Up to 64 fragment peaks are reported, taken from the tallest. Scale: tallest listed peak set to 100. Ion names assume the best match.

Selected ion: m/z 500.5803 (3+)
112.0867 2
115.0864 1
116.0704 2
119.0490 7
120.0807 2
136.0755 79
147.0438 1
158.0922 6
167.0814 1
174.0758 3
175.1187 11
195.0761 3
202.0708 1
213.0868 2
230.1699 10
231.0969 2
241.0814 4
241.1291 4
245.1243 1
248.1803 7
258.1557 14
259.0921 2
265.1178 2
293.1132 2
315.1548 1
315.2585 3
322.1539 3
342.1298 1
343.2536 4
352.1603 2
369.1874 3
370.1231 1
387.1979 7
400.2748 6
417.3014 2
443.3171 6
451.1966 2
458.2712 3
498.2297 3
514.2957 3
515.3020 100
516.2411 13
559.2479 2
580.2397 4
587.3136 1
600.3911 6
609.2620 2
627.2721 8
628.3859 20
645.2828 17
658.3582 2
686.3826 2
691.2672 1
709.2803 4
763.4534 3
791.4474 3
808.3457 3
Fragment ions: 175.12 y1, 322.15 y2, 451.20 y3, 580.24 y4, 709.28 y5, 343.25 b1, 400.27 b2, 515.30 b3, 628.39 b4, 791.45 b5, 158.09 y1-NH3, 258.16 y2-CH4SO, 387.20 y3-CH4SO, 516.24 y4-CH4SO, 645.28 y5-CH4SO, 691.27 y5-H2O, 808.35 y6-CH4SO, 315.26 a1, 600.39 a4, 763.45 a5, 231.10 internal EE-CO, 241.08 internal EE-H2O, 259.09 internal EE, 265.12 internal YE-CO, 293.11 internal YE, 112.09 imm(R-NH3), 136.08 imm(Y), 230.17 cleaved tag
Top candidate: [+229.1629]-LGDLYEEEM[+15.9949]R
Confidence: 99%
Other contenders: -
Mods: a TMT 6/10/11-plex tag on the N-terminus and oxidation on M9
Calculated mass: 1498.7177 Da
Mass error: +0.9 ppm
Matched intensity: 81%
Bonds covered: 9 of 9
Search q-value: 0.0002
Protein match: Vimentin (VIM, P08670)
Stretches of unproven order: none

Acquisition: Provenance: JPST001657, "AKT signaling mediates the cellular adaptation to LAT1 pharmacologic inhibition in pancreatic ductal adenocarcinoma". Source organism: Homo sapiens. Cell lysates digested, labelled with tandem mass tags, phosphopeptides enriched by immobilized metal affinity chromatography (stepwise elution fractions); LC-MS/MS on a Q Exactive with MS2-based TMT quantitation. Conditions of this sample: strain: MIA PaCa-2; material: cells. For digestion, trypsin was used. The instrument used was Q Exactive.